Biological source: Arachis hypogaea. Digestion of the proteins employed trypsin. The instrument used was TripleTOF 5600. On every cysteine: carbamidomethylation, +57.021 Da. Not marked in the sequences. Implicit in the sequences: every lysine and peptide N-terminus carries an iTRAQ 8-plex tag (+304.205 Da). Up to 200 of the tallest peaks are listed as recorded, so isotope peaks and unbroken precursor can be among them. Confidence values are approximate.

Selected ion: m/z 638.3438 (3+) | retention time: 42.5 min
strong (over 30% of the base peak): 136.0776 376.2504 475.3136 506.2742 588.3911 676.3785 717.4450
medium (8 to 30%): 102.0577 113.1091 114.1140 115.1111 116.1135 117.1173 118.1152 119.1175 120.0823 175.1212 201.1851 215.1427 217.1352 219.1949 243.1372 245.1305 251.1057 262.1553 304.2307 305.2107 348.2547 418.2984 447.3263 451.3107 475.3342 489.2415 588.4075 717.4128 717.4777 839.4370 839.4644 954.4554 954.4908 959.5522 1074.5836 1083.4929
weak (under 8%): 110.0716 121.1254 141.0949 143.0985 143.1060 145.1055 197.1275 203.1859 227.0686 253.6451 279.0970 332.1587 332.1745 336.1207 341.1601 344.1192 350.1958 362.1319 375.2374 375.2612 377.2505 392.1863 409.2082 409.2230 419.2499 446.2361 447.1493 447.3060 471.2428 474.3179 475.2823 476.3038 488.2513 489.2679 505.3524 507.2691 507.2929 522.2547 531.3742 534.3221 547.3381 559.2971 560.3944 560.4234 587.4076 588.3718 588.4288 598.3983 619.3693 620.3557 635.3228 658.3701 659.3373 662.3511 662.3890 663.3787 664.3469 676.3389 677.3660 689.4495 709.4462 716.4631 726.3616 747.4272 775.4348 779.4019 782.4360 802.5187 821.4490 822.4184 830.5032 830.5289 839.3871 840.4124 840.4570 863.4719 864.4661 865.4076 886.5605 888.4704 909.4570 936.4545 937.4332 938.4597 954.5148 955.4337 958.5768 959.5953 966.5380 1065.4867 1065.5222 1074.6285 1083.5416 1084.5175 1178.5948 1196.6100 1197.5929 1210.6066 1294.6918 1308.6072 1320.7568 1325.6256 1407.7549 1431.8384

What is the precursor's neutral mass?
1912.010 Da, found by subtracting 1.00728 from the m/z and multiplying the difference by 3.

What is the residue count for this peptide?
It contains 14 residues.

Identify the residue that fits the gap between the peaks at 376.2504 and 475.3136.
The gap amounts to 99.0632; the matching residue is valine (V) at residue mass 99.0684.

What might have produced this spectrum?
AVIELEN(+0.98)YGLPFSR (confidence 0.99)

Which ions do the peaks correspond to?
175.1212 -> y1; 262.1553 -> y2; 409.2230 -> y3; 506.2742 -> y4; 253.6451 -> y4(2+); 619.3693 -> y5; 676.3785 -> y6; 839.4370 -> y7; 954.4554 -> y8; 1083.4929 -> y9; 1196.6100 -> y10; 1325.6256 -> y11; 376.2504 -> b1; 475.3136 -> b2; 588.4075 -> b3; 717.4450 -> b4; 830.5289 -> b5; 1074.5836 -> b7; 1294.6918 -> b9; 1407.7549 -> b10; 392.1863 -> y3-NH3; 489.2415 -> y4-NH3; 245.1305 -> y4-NH3(2+); 658.3701 -> y6-H2O; 822.4184 -> y7-NH3; 936.4545 -> y8-H2O; 937.4332 -> y8-NH3; 1065.4867 -> y9-H2O; 1178.5948 -> y10-H2O; 1308.6072 -> y11-NH3; 348.2547 -> a1; 447.3263 -> a2; 689.4495 -> a4; 279.0970 -> internal N(+0.98)Y; 332.1587 -> internal PFS; 336.1207 -> internal N(+0.98)YG; 136.0776 -> immonium Y; 305.2107 -> intact tag; 113.1091 -> reporter; 114.1140 -> reporter; 115.1111 -> reporter; 116.1135 -> reporter; 117.1173 -> reporter; 118.1152 -> reporter; 119.1175 -> reporter; 377.2505 -> b1 M+1